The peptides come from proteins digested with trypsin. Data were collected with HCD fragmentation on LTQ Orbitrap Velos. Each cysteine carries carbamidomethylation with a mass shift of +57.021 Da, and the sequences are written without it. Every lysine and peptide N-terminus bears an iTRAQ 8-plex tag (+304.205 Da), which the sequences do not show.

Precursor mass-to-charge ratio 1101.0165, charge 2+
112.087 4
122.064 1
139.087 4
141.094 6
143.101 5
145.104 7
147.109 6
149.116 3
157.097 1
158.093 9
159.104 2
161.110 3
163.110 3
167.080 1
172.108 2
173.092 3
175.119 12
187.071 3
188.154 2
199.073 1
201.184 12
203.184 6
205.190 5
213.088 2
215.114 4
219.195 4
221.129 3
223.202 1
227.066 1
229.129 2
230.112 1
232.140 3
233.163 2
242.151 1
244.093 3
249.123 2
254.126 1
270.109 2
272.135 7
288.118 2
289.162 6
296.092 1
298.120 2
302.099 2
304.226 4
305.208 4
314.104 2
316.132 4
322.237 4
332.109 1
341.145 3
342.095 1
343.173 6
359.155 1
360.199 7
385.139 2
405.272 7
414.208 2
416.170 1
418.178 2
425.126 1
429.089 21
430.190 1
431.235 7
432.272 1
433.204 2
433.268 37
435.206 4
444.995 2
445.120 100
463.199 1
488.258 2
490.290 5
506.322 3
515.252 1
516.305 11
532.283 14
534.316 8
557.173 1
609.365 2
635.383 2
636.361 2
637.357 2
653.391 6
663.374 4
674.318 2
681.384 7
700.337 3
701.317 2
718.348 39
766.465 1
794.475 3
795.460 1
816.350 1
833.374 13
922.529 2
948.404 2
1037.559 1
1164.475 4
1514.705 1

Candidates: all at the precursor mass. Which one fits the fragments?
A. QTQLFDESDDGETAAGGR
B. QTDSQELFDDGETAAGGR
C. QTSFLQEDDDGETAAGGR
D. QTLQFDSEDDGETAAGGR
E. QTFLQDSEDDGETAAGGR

Best fit: E
Per candidate, the matched b and y ions number 14 for A, 11 for B, 11 for C, 14 for D and 16 for E.

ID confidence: near certain, 99%
Peaks accounted for:
- y1, 175.119
- y2, 232.140
- y3, 289.162
- y4, 360.199
- y5, 431.235
- y6, 532.283
- y8, 718.348
- y9, 833.374
- y10, 948.404
- y12, 1164.475
- b1, 433.268
- b2, 534.316
- b3, 681.384
- b4, 794.475
- b5, 922.529
- b6, 1037.559
- y1-NH3, 158.093
- y2-NH3, 215.114
- y3-NH3, 272.135
- y4-NH3, 343.173
- y5-NH3, 414.208
- y6-NH3, 515.252
- y8-H2O, 700.337
- y8-NH3, 701.317
- y9-NH3, 816.350
- b2-H2O, 516.305
- b3-H2O, 663.374
- a1, 405.272
- a2, 506.322
- a3, 653.391
- internal TA, 173.092
- internal GE, 187.071
- internal TF-CO, 221.129
- internal LQ, 242.151
- internal QD, 244.093
- internal TF, 249.123
- internal GET-H2O, 270.109
- internal GET, 288.118
- internal DGE, 302.099
- internal DSE-H2O, 314.104
- internal DSE, 332.109
- internal GETA, 359.155
- immonium R-NH3, 112.087
- whole tag, 305.208